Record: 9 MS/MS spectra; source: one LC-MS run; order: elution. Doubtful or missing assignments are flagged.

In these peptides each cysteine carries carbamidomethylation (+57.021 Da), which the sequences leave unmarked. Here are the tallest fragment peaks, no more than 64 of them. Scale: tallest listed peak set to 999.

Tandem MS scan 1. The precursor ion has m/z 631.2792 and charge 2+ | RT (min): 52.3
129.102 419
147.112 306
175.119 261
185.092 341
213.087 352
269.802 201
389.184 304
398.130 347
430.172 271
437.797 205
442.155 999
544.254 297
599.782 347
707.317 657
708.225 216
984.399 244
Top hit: [+26.0157]-EGNDLYHEMK (90%)
Modifications: an acetaldehyde adduct on the N-terminus | Order taken from the database: E1-G2, N3-D4, H7-E8
Marked peaks: 147.112 is y1; 544.254 is y4; 707.317 is y5; 213.087 is b2; 442.155 is b4; 984.399 is b8; 129.102 is y1-H2O; 389.184 is y3-H2O; 185.092 is a2; 430.172 is int YHE

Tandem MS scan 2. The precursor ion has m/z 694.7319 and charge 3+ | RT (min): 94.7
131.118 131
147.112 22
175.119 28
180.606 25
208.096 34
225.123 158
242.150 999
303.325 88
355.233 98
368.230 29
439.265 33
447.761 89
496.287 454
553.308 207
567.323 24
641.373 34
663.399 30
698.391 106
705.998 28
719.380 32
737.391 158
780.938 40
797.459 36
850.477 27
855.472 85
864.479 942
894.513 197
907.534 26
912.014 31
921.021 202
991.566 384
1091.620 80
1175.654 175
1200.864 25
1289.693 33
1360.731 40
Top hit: LQIPAGK[+14.0157]ANPSPPVGPALGQR (85%)
Modifications: methylation on K7 | Order taken from the database: L1-Q2, P4-K7, P10-S11, P16-Q20
Marked peaks: 175.119 is y1; 641.373 is y6; 698.391 is y7; 797.459 is y8; 894.513 is y9; 447.761 is y9++; 991.566 is y10; 496.287 is y10++; 1175.654 is y12; 1289.693 is y13; 1360.731 is y14; 864.479 is y18++; 921.021 is y19++; 242.150 is b2; 355.233 is b3; 907.534 is b9; 1091.620 is b11; 855.472 is y18-H2O++; 912.014 is y19-H2O++; 225.123 is b2-NH3; 368.230 is int PAGK[+14.0157]; 439.265 is int PAGK[+14.0157]A; 553.308 is int PAGK[+14.0157]AN

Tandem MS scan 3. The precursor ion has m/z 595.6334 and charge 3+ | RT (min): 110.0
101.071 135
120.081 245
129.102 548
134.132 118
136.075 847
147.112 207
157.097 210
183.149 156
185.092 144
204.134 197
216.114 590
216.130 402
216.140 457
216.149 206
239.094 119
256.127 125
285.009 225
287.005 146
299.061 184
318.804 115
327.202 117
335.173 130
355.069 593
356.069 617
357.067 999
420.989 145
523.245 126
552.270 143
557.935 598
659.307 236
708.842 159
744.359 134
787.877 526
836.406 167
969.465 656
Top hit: IPSAVGYQPTLATEMGK + a sodium ion in place of a proton (+21.982 Da) (site open) (90%)
Marked peaks: 147.112 is y1; 204.134 is y2; 335.173 is y3; 969.465 is y9; 659.307 is y12++; 708.842 is y13++; 744.359 is y14++; 787.877 is y15++; 836.406 is y16++; 557.935 is y16+++; 129.102 is y1-H2O; 183.149 is a2; 256.127 is int PSA; 101.071 is imm Q; 136.075 is imm Y

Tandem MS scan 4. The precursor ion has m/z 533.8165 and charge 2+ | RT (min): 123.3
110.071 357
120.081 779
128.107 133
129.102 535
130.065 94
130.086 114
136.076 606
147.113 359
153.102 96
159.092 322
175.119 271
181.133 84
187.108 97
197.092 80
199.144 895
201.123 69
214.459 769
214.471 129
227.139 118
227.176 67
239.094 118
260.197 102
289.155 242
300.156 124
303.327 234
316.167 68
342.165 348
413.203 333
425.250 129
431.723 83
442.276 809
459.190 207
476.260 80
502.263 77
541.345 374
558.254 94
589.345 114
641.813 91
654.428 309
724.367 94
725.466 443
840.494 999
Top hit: [+42.0106]-AIDALVPIGR (85%)
Modifications: acetylation on the N-terminus | Order taken from the database: A1-I2, P7-G9
Marked peaks: 175.119 is y1; 442.276 is y4; 541.345 is y5; 654.428 is y6; 725.466 is y7; 840.494 is y8; 227.139 is b2; 342.165 is b3; 413.203 is b4; 425.250 is y4-NH3; 199.144 is a2; 300.156 is int IDA

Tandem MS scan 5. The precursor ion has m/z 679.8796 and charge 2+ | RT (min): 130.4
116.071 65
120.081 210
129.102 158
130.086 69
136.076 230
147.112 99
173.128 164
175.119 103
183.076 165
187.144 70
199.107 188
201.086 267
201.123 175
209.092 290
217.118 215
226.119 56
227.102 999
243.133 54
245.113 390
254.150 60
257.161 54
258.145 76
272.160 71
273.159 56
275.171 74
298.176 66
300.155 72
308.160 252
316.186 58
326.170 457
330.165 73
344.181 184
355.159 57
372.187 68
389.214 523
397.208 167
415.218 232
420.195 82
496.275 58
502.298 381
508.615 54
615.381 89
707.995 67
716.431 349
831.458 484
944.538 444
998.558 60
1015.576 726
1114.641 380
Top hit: [+42.0106]-TTVALDTILNQK (75%)
Marked peaks: 147.112 is y1; 275.171 is y2; 389.214 is y3; 502.298 is y4; 615.381 is y5; 716.431 is y6; 831.458 is y7; 944.538 is y8; 1015.576 is y9; 1114.641 is y10; 245.113 is b2; 344.181 is b3; 415.218 is b4; 129.102 is y1-H2O; 130.086 is y1-NH3; 257.161 is y2-H2O; 258.145 is y2-NH3; 372.187 is y3-NH3; 998.558 is y9-NH3; 227.102 is b2-H2O; 326.170 is b3-H2O; 397.208 is b4-H2O; 116.071 is a1; 217.118 is a2; 316.186 is a3; 173.128 is int TV-CO; 201.123 is int TV; 254.150 is int TVA-H2O; 272.160 is int TVA; 300.155 is int ALD; 330.165 is int LDT

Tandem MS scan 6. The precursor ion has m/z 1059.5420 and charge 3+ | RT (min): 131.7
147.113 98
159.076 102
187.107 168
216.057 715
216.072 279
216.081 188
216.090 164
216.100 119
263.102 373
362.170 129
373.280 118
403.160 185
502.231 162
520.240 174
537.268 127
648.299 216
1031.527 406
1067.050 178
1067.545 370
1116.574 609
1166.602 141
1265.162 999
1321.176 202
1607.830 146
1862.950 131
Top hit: FDVSAQPTVVAGAAGGAAGGAGEEKTEFD[+14.0157]VILK (15%) / FDVSAQPTVVAGAAGGAAGGAGEE[+14.0157]KTEFDVILK (5%) / FDVSAQPTVVAGAAGGAAGGAGEEKTE[+14.0157]FDVILK (5%) / FDVSAQPTVVAGAAGGAAGGAGE[+14.0157]EKTEFDVILK (5%)
The fragments leave the site open.
Marked peaks (best match): 147.113 is y1; 373.280 is y3; 1862.950 is y19; 1031.527 is y22++; 1067.050 is y23++; 1116.574 is y24++; 1265.162 is y27++; 263.102 is b2; 362.170 is b3; 520.240 is b5; 648.299 is b6; 502.231 is b5-H2O; 159.076 is int SA; 187.107 is int VS; 1067.545 is y23++ isotope

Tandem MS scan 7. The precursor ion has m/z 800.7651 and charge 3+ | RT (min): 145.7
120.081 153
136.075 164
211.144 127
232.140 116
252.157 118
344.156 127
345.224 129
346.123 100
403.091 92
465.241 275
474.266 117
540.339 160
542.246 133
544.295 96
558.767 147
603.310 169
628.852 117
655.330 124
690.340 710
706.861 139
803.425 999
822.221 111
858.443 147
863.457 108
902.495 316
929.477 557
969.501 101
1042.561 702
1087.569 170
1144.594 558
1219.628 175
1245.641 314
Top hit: [+42.0106]-KAM[+15.9949]LQDIAILTGGQVISEELGR (80%)
Marked peaks: 232.140 is y2; 345.224 is y3; 474.266 is y4; 603.310 is y5; 690.340 is y6; 803.425 is y7; 902.495 is y8; 1087.569 is y10; 544.295 is y10++; 1144.594 is y11; 1245.641 is y12; 858.443 is b7; 929.477 is b8; 465.241 is b8++; 1042.561 is b9; 628.852 is b11++; 344.156 is int TGGQ; 346.123 is int SEE

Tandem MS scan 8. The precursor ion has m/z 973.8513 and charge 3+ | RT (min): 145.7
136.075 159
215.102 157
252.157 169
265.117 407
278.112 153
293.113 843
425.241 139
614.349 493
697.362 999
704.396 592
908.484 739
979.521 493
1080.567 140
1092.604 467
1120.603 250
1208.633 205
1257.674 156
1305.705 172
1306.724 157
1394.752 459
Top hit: EYIPAVDKGIQEAAQGGVLAGFPVVDFK at M+1 (90%)
Modifications: none | Order taken from the database: E1-Y2, I3-P4, A5-Q15, G16-V18, G21-F22, P23-K28
Marked peaks: 704.396 is y6; 908.484 is y8; 979.521 is y9; 1092.604 is y10; 1305.705 is y13; 1208.633 is y24++; 293.113 is b2; 265.117 is a2; 215.102 is int VD; 136.075 is imm Y

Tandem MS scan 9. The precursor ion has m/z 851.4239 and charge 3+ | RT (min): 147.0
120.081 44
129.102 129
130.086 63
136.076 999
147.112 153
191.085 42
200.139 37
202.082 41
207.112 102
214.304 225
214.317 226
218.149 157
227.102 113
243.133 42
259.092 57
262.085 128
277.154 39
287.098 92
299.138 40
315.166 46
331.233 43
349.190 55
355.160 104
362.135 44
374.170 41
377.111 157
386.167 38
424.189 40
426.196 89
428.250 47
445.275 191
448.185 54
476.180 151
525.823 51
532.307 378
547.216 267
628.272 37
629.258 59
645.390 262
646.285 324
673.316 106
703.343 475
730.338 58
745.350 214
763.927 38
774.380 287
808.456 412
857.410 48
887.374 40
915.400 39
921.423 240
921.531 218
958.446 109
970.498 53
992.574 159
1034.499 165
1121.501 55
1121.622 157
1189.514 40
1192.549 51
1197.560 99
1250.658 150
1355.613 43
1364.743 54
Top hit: N[+0.9840]MDVAVIGGGDSALEEALYLSNIAK at M+1 (85%)
Modifications: deamidation on N1 | Order taken from the database: N1-L14
Marked peaks: 147.112 is y1; 218.149 is y2; 331.233 is y3; 445.275 is y4; 532.307 is y5; 645.390 is y6; 808.456 is y7; 921.531 is y8; 992.574 is y9; 1121.622 is y10; 1250.658 is y11; 129.102 is y1-H2O; 130.086 is y1-NH3; 200.139 is y2-H2O; 428.250 is y4-NH3; 287.098 is int GGGD; 315.166 is int LSN; 136.076 is imm Y

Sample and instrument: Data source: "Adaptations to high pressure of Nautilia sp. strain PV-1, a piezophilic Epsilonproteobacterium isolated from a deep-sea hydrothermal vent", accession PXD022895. organism=Nautilia sp. PV-1. The study examines how hydrostatic pressure affects protein expression in a piezophilic, thermophilic, chemolithoautotrophic deep-sea vent bacterium. Cells were grown in a high-pressure continuous culture at high pressure (20 MPa) and low pressure, and in low-pressure batch culture, and compared by label-free spectral-counting proteomics with two biological and two technical replicates. Cells lysed in Laemmli buffer with sonication and urea, SDS-PAGE gel bands trypsin-digested, peptides desalted on a precolumn and separated on a 75 µm nano column; label-free spectral counting on Q Exactive HF with nanoelectrospray. Recorded for this sample: strain: PV-1; material: cells; genome: NZ_CP026530. The enzyme used for digestion was trypsin. Data acquired on Q Exactive HF.